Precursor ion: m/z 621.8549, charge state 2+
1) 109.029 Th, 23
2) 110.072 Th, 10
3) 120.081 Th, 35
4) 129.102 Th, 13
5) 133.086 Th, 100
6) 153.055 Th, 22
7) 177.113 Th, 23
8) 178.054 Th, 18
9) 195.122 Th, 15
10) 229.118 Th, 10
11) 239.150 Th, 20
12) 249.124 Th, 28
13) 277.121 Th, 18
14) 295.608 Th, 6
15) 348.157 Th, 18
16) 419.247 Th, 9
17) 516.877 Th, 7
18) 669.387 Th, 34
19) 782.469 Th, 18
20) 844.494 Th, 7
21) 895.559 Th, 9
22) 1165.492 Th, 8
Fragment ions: 419.247 (y3 +LMR) | 669.387 (y5 +HL) | 782.469 (y6 +L) | 895.559 (y7 +L) | 277.121 (b2 +EF) | 348.157 (b3 +A) | 249.124 (a2) | 110.072 (Imm-H) | 120.081 (Imm-F)
Leading candidate: EFALLHLLMR
Est. probability: 99%
Precursor mass error: -0.2 ppm
Share of listed intensity explained: 40%
Cleavages seen: 5 of 9
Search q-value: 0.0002
Measured neutral mass: 1241.695 Da

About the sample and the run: Digestion of the proteins employed trypsin. MS/MS acquired on Orbitrap Fusion. Charge deconvolution was applied to those fragments whose charge was readable.